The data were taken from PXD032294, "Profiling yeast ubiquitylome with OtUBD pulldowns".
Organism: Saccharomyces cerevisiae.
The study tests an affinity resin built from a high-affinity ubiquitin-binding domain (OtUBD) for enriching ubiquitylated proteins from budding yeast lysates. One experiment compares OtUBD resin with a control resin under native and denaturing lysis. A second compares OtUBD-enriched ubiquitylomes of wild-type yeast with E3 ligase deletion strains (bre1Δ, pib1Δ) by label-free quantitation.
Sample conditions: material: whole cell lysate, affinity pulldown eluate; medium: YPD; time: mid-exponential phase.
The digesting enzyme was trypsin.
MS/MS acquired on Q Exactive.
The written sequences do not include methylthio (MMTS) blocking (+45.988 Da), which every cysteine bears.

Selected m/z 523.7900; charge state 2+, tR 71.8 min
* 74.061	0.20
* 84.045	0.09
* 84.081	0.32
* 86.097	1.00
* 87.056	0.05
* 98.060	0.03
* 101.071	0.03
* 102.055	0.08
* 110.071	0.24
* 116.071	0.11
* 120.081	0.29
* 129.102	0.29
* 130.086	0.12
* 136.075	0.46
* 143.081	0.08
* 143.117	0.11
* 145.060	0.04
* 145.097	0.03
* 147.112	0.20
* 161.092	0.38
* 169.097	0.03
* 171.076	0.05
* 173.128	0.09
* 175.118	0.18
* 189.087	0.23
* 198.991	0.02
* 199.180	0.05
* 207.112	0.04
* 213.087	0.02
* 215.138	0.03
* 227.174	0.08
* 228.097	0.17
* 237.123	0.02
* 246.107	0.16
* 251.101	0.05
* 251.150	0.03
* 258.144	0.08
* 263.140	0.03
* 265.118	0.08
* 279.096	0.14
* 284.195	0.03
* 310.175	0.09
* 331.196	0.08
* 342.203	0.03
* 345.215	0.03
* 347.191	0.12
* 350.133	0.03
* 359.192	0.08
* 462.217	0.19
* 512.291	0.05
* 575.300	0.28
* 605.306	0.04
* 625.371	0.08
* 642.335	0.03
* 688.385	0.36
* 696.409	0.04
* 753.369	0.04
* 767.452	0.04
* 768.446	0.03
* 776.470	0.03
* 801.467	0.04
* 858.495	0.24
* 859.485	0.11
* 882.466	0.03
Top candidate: TSGLIIDAEK
Confidence: very high
Modified residues: none
Elemental formula: C45H79N11O17
Calculated monoisotopic mass: 1045.5655 Da
Precursor mass error: -0.1 ppm
Cleavages seen: 7 of 9
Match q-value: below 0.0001
Taxon: Saccharomyces cerevisiae
Order taken from the database: T1-S2, A8-E9
Peak assignments: y1 = 147.112 | y3 = 347.191 | y4 = 462.217 | y5 = 575.300 | y6 = 688.385 | y7 = 801.467 | y8 = 858.495 | b2 = 189.087 | b3 = 246.107 | b4 = 359.192 | y1-H2O = 129.102 | y1-NH3 = 130.086 | y2-H2O = 258.144 | b2-H2O = 171.076 | b3-H2O = 228.097 | a1 = 74.061 | a2 = 161.092 | a4 = 331.196 | internal SG = 145.060 | internal LI-CO = 199.180 | internal LI = 227.174 | internal GLI = 284.195 | internal IID = 342.203 | imm(E-H2O) = 84.045 | imm(K-NH3) = 84.081 | imm(L/I) = 86.097 | imm(E) = 102.055